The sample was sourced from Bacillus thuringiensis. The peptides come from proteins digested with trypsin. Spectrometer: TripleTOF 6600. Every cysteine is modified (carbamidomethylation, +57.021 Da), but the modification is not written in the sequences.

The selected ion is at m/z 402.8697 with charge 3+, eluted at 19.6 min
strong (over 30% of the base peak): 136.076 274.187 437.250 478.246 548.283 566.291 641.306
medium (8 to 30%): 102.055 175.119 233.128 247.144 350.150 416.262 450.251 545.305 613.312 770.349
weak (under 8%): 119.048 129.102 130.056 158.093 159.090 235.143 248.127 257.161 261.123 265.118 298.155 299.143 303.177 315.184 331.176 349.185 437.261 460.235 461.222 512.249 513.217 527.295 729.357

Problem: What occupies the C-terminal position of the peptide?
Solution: R, that is, arginine.

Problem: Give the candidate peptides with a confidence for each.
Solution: KWYYEYVR
Probability correct: 0.99
Could also be: -

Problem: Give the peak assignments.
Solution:
- 102.055: E immonium
- 136.076: Y immonium
- 158.093: b2²⁺
- 159.090: W immonium
- 175.119: y1
- 257.161: y2-NH3
- 274.187: y2
- 298.155: b2-NH3
- 315.184: b2
- 350.150: internal-WY
- 437.250: y3
- 450.251: a3
- 460.235: b3-H2O
- 461.222: b3-NH3
- 478.246: b3
- 548.283: y4-H2O
- 566.291: y4
- 613.312: a4
- 641.306: b4
- 729.357: y5
- 770.349: b5

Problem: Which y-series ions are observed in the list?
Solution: y1, y2, y3, y4 and y5.

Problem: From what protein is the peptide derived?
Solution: N-acetylmuramoyl-L-alanine amidase (CN899_23485, A0A9X7GHE3), residues 237 to 244; the same sequence is also encoded elsewhere (other genes: 12).